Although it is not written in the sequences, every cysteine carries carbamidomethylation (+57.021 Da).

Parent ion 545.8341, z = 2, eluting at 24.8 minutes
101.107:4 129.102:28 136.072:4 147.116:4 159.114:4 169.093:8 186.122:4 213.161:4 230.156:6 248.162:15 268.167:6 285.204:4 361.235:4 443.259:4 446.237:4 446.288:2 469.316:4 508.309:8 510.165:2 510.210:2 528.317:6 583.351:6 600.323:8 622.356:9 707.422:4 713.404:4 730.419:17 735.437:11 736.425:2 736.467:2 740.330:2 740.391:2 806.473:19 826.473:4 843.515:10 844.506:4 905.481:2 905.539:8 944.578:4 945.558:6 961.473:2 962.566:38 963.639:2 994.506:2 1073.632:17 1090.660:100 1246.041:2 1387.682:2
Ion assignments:
a1: 101.11
y1-H2O: 129.10
b2: 186.12
y2: 248.16
b3-NH3: 268.17
AINF internal: 446.24
b5: 469.32
y4: 508.31
b6: 583.35
y5: 622.36
b7-NH3: 713.40
b7: 730.42
y6: 735.44
y7: 806.47
b8-NH3: 826.47
b8: 843.52
y8: 905.54
y9-NH3: 945.56
y9: 962.57
parent: 1090.66
Top candidate: KGVAINFITK (prob. 0.99)
PTMs: none
Monoisotopic mass: 1089.6546 Da
Error: -0.9 ppm
Bond coverage: 8 of 9
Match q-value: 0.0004
Precursor neutral mass: 1089.654 Da
Order not fixed by the main ion series: T9-K10

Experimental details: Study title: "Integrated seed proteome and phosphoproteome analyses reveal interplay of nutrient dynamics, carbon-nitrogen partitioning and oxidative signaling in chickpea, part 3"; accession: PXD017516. The origin of the sample is Cicer arietinum. Digest: trypsin. Mass spectrometer used: TripleTOF 6600.